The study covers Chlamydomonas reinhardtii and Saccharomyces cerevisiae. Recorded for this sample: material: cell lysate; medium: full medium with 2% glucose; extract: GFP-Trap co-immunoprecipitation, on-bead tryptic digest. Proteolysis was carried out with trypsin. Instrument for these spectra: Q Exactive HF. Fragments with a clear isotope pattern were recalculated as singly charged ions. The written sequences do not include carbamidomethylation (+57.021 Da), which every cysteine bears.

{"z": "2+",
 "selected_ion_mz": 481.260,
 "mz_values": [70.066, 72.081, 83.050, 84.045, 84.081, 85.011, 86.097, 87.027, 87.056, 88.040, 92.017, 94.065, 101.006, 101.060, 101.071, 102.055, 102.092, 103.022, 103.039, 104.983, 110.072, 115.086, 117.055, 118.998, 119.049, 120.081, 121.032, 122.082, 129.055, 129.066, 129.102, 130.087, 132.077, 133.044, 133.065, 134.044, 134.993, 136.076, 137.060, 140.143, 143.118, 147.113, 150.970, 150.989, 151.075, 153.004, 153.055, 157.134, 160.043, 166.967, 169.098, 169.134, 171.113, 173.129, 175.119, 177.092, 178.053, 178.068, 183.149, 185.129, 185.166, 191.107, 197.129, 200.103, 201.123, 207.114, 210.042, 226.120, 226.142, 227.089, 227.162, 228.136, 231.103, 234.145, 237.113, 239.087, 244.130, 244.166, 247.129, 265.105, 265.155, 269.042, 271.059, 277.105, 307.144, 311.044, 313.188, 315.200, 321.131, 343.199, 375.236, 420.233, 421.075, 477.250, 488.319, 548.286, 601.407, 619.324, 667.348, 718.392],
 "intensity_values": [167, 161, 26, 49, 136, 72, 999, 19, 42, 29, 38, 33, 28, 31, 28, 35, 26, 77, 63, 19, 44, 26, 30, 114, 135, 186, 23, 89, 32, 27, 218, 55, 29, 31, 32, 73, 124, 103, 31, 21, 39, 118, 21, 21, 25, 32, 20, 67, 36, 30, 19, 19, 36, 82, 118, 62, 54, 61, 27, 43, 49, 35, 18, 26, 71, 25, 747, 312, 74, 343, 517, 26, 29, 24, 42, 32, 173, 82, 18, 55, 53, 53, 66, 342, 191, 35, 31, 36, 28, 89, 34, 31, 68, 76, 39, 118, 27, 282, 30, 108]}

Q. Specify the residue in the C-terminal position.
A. Lysine, K.

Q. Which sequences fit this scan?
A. KGEVQICK [probable, 95%]

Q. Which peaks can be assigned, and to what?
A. imm. L/I 86.097, y(1)-H2O 129.102, y(2) 307.144, imm. V 72.081, imm. K-NH3 84.081, y(4) 548.286, y(1) 147.113, y(1)-NH3 130.087, imm. E-H2O 84.045, imm. E 102.055, imm. C(cam) 133.044, y(3) 420.233, imm. Q 101.071, b(2)-NH3 169.098

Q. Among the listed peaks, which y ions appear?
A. y1, y2, y3 and y4.

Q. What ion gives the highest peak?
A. Ion imm. L/I is the peak at m/z 86.097: the immonium ion of leucine or isoleucine.

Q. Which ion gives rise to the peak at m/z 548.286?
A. What appears at m/z 548.286 is y(4), namely the last 4 residues (QICK), charge 1+.

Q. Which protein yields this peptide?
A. Nucleoporin NUP133 (NUP133, P36161, Saccharomyces cerevisiae), residues 966 to 973.